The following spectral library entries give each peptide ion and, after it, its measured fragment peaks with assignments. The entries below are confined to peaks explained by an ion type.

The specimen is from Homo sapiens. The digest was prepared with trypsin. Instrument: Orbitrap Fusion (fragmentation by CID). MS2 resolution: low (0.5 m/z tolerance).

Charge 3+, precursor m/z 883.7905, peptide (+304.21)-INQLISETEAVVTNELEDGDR
347.17 / 10 [y3], 443.97 / 16 [b5^2], 462.25 / 31 [y4], 463.26 / 6 [y4 isotope],
573.26 / 8 [y5-H2O], 591.27 / 36 [y5], 592.28 / 9 [y5 isotope], 602.55 / 14 [b8^2],
660.36 / 9 [b3], 667.04 / 22 [b9^2], 686.38 / 8 [y6-H2O], 693.52 / 13 [b10-H2O^2],
702.41 / 91 [b10^2], 704.34 / 20 [y6], 742.91 / 6 [b11-H2O^2], 751.90 / 100 [b11^2],
773.50 / 22 [b4], 801.69 / 91 [b12^2], 829.87 / 6 [y15-H2O^2], 833.43 / 15 [y7],
851.99 / 48 [b13^2], 886.61 / 20 [b5], 887.61 / 7 [b5 isotope], 929.47 / 8 [y8-H2O],
947.42 / 60 [y8], 948.46 / 21 [y8 isotope], 973.56 / 70 [b15^2 or b6], 1030.36 / 38 [b16^2],
1048.46 / 63 [y9], 1049.48 / 20 [y9 isotope], 1094.84 / 17 [b17^2], 1102.68 / 13 [b7],
1103.66 / 5 [b7 isotope], 1129.56 / 12 [y10-H2O], 1147.55 / 51 [y10], 1148.56 / 20 [y10 isotope],
1246.69 / 13 [y11], 1247.73 / 7 [y11 isotope], 1317.65 / 8 [y12], 1332.78 / 8 [b9],
1403.82 / 8 [b10], 1502.85 / 29 [b11], 1503.86 / 13 [b11 isotope], 1601.91 / 12 [b12],
1602.92 / 6 [b12 isotope]
Reliability: very strong

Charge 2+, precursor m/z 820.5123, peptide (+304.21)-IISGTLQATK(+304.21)
390.27 / 26 [a1], 418.24 / 67 [b1], 451.32 / 71 [y1], 531.36 / 61 [b2],
552.39 / 60 [y2], 618.40 / 33 [b3], 623.39 / 38 [y3], 733.56 / 20 [y4-H2O],
734.42 / 25 [y4-NH3], 751.46 / 41 [y4], 811.38 / 100 [precursor-H2O^2], 889.57 / 31 [b6],
1017.70 / 63 [b7], 1022.62 / 40 [y7], 1088.66 / 34 [b8], 1089.64 / 25 [b8 isotope],
1109.64 / 87 [y8], 1110.58 / 27 [y8 isotope], 1189.72 / 23 [b9], 1222.77 / 70 [y9],
1223.71 / 59 [y9 isotope]
Reliability: very strong

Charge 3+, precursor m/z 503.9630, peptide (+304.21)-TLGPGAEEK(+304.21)
290.71 / 6 [y2^2], 355.28 / 14 [y3^2], 365.87 / 11 [b5^2], 390.82 / 4 [y4^2],
401.39 / 55 [b6^2], 406.25 / 4 [b1], 451.34 / 70 [y1], 452.34 / 10 [y1 isotope],
465.85 / 100 [b7^2], 467.90 / 15 [y6^2], 498.03 / 18 [precursor-H2O^3], 519.36 / 11 [b2],
520.35 / 3 [b2 isotope], 530.53 / 74 [b8^2], 548.46 / 2 [a3], 576.37 / 16 [b3],
577.40 / 4 [b3 isotope], 580.38 / 42 [y2], 581.35 / 12 [y2 isotope], 691.49 / 2 [y3-H2O],
709.44 / 10 [y3], 710.40 / 2 [y3 isotope], 730.43 / 5 [b5], 801.51 / 14 [b6],
802.48 / 5 [b6 isotope], 930.55 / 3 [b7]
Reliability: very strong